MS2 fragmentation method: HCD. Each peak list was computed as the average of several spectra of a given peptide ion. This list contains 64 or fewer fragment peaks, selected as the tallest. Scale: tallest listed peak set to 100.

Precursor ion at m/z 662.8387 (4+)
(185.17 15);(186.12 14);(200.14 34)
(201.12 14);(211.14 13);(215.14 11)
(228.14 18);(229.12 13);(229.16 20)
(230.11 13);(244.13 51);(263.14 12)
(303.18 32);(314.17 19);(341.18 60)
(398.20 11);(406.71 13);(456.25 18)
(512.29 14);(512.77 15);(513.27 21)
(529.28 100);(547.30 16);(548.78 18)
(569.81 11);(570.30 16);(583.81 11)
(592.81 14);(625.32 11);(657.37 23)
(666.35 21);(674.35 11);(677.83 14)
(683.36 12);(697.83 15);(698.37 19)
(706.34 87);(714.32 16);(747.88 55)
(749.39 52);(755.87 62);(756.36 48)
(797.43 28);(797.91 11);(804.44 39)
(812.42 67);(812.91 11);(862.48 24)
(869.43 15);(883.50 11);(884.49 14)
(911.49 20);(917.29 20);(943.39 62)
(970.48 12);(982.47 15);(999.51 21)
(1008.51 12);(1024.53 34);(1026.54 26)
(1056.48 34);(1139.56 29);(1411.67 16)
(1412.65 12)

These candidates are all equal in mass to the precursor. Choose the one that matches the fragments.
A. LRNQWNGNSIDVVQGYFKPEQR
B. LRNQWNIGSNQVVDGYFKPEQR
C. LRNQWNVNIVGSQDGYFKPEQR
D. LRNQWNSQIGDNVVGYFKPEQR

Option C. Matches among the b and y ions: 12 for A, 12 for B, 21 for C and 11 for D.

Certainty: near certain
Peak labels: 303.18 -> y2; 529.28 -> y4; 657.37 -> y5; 804.44 -> y6; 1024.53 -> y8; 512.77 -> y8 2+; 1139.56 -> y9; 677.83 -> y11 2+; 1411.67 -> y12; 706.34 -> y12 2+; 755.87 -> y13 2+; 869.43 -> y15 2+; 512.29 -> b4; 698.37 -> b5; 812.42 -> b6; 406.71 -> b6 2+; 911.49 -> b7; 456.25 -> b7 2+; 513.27 -> b8 2+; 569.81 -> b9 2+; 812.91 -> b14 2+; 341.18 -> b5-NH3 2+; 398.20 -> b6-NH3 2+; 1008.51 -> b8-NH3; 883.50 -> a7; 200.14 -> int NI-CO; 228.14 -> int NI; 244.13 -> int VGS; 756.36 -> y13 2+ iso1